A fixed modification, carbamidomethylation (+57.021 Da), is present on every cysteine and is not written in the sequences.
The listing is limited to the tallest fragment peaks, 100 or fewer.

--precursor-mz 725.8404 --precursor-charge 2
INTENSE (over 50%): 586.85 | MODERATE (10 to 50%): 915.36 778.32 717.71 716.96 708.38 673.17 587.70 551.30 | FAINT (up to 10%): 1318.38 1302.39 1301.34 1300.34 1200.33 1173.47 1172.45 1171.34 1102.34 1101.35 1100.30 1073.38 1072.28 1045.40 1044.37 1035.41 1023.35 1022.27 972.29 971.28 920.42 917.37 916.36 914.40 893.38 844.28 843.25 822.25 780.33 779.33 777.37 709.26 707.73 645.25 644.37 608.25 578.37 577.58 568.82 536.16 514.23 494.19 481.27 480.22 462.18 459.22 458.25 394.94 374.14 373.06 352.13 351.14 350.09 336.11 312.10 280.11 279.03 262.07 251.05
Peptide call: YDAGEHGLQEAEK[+4.0251] (99%)
Modified residues: a SILAC label on K13; Monoisotopic mass: 1449.6674 Da; Explained intensity: 73%
Marked peaks:
279.03 → b2
350.09 → b3
351.14 → y3
352.13 → y3 13C
458.25 → y8 2+
480.22 → y4
481.27 → y4 13C
536.16 → b5
551.30 → y10 2+
586.85 → y11 2+
608.25 → y5
644.37 → y12 2+
673.17 → b6
716.96 → p-H2O 2+
778.32 → y7
779.33 → y7 13C
843.25 → b8
844.28 → b8 13C
915.36 → y8
916.36 → y8 13C
971.28 → b9
972.29 → b9 13C
1072.28 → a10
1100.30 → b10
1101.35 → y10
1102.34 → y10 13C
1171.34 → b11
1300.34 → b12
1301.34 → b12 13C

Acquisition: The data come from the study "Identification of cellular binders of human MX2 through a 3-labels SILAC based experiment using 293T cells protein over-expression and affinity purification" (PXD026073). Material from Homo sapiens was analysed. The study searches for cellular proteins that bind the interferon-induced antiviral protein MX2 in human 293T cells. Tagged MX2, MX1, the MX2 R11-13A mutant, GFP or GFP fused to the MX2 amino-terminal domain, or empty vector were over-expressed in cells labelled by 3-plex SILAC, affinity purified, pooled and compared by binding protein ratios. SILAC-labelled 293T cells transfected with tagged constructs; streptavidin affinity purification; pooled samples on SDS-PAGE, in-gel trypsin digestion; nanoLC C18 reversed phase, Orbitrap Velos Pro, data-dependent Top20 CID. The sample: strain: 293T; material: cell lysate; extract: streptavidin affinity purification. The digesting enzyme was trypsin. What were the spectra measured on? LTQ Orbitrap Velos. Fragments were measured at unit resolution, so match them within 0.5 m/z.